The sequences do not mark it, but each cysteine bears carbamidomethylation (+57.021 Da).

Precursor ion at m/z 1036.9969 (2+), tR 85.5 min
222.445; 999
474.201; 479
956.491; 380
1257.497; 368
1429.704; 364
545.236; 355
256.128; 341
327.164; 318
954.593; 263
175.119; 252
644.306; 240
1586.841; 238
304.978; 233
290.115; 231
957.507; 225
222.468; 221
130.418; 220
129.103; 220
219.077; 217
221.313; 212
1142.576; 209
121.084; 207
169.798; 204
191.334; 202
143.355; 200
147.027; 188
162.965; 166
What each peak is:
175.12,y1
256.13,b3
290.12,int AAM[Oxidation]
327.16,b4
474.20,b5
545.24,b6
644.31,b7
956.49,y8
1142.58,y9
1429.70,y12
First choice: [Acetyl]-AAAAM[Oxidation]AVSEAWPELELAER
Posterior probability: 0.90
PTMs: acetylation on the N-terminus and oxidation on M5
Intensity explained: 41%
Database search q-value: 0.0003
Taxon: Mus musculus

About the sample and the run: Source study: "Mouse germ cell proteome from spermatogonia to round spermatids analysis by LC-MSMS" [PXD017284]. The sample is from Mus musculus. Enzyme: trypsin. Precursors were fragmented using HCD; instrument: Q Exactive HF.